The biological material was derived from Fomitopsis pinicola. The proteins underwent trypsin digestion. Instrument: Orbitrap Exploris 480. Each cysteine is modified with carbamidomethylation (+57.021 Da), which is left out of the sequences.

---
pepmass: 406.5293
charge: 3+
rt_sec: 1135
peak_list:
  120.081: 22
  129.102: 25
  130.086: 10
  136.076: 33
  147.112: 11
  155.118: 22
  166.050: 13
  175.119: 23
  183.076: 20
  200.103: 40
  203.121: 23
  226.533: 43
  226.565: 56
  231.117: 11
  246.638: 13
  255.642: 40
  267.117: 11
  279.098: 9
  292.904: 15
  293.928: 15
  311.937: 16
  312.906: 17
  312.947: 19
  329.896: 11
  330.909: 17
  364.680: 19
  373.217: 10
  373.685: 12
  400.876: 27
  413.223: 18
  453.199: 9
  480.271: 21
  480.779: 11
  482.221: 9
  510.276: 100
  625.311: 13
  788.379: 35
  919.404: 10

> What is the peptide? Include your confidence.
AQVMYDPHTR, 0.99

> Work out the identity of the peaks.
136.076 [imm. Y], 175.119 [y1], 183.076 [b2-NH3], 200.103 [b2], 203.121 [int(VM-CO)], 231.117 [int(VM)], 246.638 [y4-H2O(2+)], 255.642 [y4(2+)], 279.098 [int(YD)], 413.223 [y3], 510.276 [y4], 625.311 [y5], 788.379 [y6], 919.404 [y7]

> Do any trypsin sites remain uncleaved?
Count: 0.

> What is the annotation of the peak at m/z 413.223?
The peak at m/z 413.223 is assigned to y3, which represents the last 3 residues (HTR), charge 1+.

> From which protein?
RNA-binding domain-containing protein (DAEQUDRAFT_722033, A0A165TGW0, Daedalea quercina), residues 61 to 70; it is shared, with other genes numbering 1.

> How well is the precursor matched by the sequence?
Error in ppm: +0.1 (calculated m/z 406.5292).